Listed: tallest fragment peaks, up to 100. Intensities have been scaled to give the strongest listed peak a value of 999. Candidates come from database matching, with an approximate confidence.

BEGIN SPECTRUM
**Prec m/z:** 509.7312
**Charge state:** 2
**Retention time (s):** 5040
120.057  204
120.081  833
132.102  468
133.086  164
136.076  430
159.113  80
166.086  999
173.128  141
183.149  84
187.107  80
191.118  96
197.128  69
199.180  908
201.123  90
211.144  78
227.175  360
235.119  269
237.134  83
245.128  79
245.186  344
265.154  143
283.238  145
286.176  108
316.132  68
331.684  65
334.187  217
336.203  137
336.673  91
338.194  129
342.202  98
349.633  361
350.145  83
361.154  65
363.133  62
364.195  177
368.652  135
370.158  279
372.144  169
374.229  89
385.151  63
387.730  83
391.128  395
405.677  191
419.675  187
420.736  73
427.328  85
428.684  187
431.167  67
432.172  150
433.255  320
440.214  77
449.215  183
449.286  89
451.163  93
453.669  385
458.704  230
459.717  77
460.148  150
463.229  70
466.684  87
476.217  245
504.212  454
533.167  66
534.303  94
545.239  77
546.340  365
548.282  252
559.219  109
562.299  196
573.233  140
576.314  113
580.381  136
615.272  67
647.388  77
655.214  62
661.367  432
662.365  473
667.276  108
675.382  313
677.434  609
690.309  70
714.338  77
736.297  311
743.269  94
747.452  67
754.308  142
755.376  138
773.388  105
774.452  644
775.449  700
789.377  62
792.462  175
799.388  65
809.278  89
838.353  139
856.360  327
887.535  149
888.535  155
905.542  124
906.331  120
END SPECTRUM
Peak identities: y1 +F = 166.09 | y2 +V = 265.15 | b4 = 391.13 | b5 +I = 504.21 | b6 +Y = 667.28 | b7 +S = 754.31 | b5-CH4SO = 440.21 | b7-CH4SO = 690.31 | b7-H2O = 736.30 | b8-CH4SO = 789.38 | a4 = 363.13 | a5 = 476.22 | immonium F = 120.08 | immonium Y = 136.08
Putative IDs:
* M(ox)AGDIYSVF, probability 0.99
Molecular formula: C46H67N9O15S
Monoisotopic mass: 1017.4477 Da
Cleavages seen: 5 of 8
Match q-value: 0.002
From protein: Perilipin-2 (PLIN2, Q99541)
Probably mixed in: ILDPHVVLL [z=2] - y1 = 132.10 | b2 = 227.18 | y2 = 245.19 | b3 = 342.20 | b5 = 576.31 | y5 = 580.38 | b6 = 675.38 | y6 = 677.43 | b7 = 774.45 | y7 = 792.46 | b8 = 887.54 | y8 = 905.54

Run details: The sample originates from Homo sapiens. Sample conditions: extract: HLA-I bound peptides (immunoprecipitation). Enzyme: none (no digestion step). For these measurements the instrument was Orbitrap Fusion Lumos and fragmentation was done by HCD.